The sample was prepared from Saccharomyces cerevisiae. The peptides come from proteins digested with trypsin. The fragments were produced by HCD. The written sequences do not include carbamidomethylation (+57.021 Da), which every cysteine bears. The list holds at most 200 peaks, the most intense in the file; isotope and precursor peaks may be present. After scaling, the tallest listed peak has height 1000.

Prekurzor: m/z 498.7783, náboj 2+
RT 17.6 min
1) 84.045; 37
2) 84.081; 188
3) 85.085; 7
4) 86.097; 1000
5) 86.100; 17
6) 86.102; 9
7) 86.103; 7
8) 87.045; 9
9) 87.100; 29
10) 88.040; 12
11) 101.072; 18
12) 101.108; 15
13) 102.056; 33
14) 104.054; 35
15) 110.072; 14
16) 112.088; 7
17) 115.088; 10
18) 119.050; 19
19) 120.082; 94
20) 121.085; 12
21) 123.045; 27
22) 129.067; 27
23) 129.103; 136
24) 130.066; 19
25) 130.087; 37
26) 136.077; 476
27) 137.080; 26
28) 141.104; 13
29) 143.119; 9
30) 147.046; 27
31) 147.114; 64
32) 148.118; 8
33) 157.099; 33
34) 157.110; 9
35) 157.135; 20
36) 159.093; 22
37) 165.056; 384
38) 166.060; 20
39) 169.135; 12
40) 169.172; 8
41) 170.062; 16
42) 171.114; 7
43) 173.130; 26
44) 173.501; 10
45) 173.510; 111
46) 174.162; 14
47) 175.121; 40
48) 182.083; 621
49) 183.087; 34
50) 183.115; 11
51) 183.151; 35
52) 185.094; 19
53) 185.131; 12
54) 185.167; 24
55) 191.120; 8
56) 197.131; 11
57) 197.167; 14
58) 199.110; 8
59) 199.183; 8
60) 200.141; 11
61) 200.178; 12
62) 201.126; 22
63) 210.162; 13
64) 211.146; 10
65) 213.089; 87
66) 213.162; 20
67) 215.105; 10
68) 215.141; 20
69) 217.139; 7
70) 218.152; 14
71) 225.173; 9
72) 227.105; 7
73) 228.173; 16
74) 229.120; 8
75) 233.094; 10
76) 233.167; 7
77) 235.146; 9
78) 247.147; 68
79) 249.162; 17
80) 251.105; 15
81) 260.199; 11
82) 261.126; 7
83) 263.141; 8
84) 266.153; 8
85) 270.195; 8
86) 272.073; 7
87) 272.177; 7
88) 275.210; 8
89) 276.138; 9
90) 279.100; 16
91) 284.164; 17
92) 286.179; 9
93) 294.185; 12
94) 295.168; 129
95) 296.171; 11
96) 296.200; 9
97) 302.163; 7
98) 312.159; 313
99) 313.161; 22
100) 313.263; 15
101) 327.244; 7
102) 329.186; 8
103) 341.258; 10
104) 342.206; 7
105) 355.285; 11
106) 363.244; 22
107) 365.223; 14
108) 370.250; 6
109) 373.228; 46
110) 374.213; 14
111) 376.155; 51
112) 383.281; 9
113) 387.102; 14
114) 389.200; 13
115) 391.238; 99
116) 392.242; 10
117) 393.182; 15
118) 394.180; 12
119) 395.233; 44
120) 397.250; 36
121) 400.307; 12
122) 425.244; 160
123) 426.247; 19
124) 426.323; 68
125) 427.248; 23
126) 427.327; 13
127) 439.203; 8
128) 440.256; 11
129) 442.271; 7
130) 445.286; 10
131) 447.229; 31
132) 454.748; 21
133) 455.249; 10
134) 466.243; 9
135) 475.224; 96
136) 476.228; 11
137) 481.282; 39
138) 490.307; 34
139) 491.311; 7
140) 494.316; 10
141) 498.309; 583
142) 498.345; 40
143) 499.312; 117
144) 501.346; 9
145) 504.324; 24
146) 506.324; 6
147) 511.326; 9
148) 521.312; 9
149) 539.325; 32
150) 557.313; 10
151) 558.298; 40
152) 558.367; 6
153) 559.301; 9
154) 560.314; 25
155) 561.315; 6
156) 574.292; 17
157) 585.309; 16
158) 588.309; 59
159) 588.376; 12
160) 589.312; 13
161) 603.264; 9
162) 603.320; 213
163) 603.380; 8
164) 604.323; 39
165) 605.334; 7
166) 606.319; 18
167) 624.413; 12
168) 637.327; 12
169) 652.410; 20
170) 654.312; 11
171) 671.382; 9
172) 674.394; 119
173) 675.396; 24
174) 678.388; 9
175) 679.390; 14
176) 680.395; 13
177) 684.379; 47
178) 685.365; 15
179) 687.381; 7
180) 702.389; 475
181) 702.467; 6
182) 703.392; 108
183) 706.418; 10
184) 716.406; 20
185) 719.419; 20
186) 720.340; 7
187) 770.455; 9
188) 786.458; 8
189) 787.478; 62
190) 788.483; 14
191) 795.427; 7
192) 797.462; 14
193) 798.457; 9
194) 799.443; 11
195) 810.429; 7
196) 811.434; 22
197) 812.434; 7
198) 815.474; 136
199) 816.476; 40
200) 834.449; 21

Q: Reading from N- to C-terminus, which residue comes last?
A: Tyrosine, symbol Y.

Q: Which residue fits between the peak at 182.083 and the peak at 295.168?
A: The spacing of 113.085 matches leucine or isoleucine (L/I), whose residue mass is 113.084.

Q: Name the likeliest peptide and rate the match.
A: KVYPDVLY
Match probability: 98%

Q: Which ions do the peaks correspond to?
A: 84.08 imm(K-NH3), 85.09 imm(K-NH3) iso1, 86.10 imm(L/I), 88.04 imm(D), 101.11 a1, 136.08 imm(Y), 137.08 imm(Y) iso1, 182.08 y1, 183.09 y1 iso1, 185.09 internal-PD-CO, 185.17 internal-VL-CO, 200.18 a2, 210.16 b2-H2O, 211.15 b2-NH3, 213.09 internal-PD, 213.16 internal-VL, 215.11 internal-DV, 228.17 b2, 235.15 internal-VY-CO, 261.13 internal-YP, 263.14 internal-VY, 295.17 y2, 296.17 y2 iso1, 302.16 b5++, 312.16 internal-PDV, 313.16 internal-PDV iso1, 363.24 a3, 373.23 b3-H2O, 374.21 b3-NH3, 376.16 internal-YPD, 391.24 b3, 392.24 b3 iso1, 425.24 internal-PDVL, 426.25 internal-PDVL iso1, 475.22 internal-VYPD, 476.23 internal-VYPD iso1, 585.31 b5-H2O, 588.31 y5-H2O, 589.31 y5-H2O iso1, 603.32 b5, 604.32 b5 iso1, 606.32 y5, 674.39 a6, 675.40 a6 iso1, 684.38 b6-H2O, 685.37 b6-NH3, 702.39 b6, 703.39 b6 iso1, 787.48 a7, 788.48 a7 iso1, 797.46 b7-H2O, 815.47 b7, 816.48 b7 iso1

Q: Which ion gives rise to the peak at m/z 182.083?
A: m/z 182.083 is assigned as y1, that is, the last residue (Y), charge 1+.